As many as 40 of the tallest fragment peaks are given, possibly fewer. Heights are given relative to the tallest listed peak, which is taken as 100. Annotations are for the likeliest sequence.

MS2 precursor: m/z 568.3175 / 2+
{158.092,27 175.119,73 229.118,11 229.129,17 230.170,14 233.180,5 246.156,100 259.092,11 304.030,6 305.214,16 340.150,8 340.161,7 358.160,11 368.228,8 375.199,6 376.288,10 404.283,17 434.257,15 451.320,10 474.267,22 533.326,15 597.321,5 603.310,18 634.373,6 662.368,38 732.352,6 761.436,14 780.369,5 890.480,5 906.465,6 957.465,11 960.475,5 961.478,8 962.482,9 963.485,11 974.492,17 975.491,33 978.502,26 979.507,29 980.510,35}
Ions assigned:
y(1)+: 175.119
y(2)+: 246.156
y(3)+: 375.199
y(4)+: 474.267
y(5)+: 603.310
y(6)+: 732.352
b(1)+: 404.283
b(2)+: 533.326
b(3)+: 662.368
b(4)+: 761.436
b(5)+: 890.480
y(1)-NH3+: 158.092
y(2)-NH3+: 229.129
a(1)+: 376.288
a(3)+: 634.373
int. EV: 229.118
int. EE: 259.092
int. EEV-H2O: 340.150
int. EEV: 358.160
whole tag: 305.214
Hits:
- [TMTpro]-VEEVEAR, probability 99%
Mods: a TMTpro tag on the N-terminus
Bonds covered: 6 of 6
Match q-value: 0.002
Protein match: 5'-AMP-activated protein kinase catalytic subunit alpha-2 (Prkaa2, Q09137)
Taxon: Rattus norvegicus
Measured neutral mass: 1134.620 Da
Residues the ladder does not order: none

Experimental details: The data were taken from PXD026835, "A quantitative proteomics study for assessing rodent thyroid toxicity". Organism of origin: Rattus norvegicus. Recorded for this sample: strain: Wistar (RjHan:WI), male; material: liver; fraction: 2. Proteolytic enzyme: trypsin. Spectra were acquired by HCD fragmentation; the instrument was Q Exactive HF.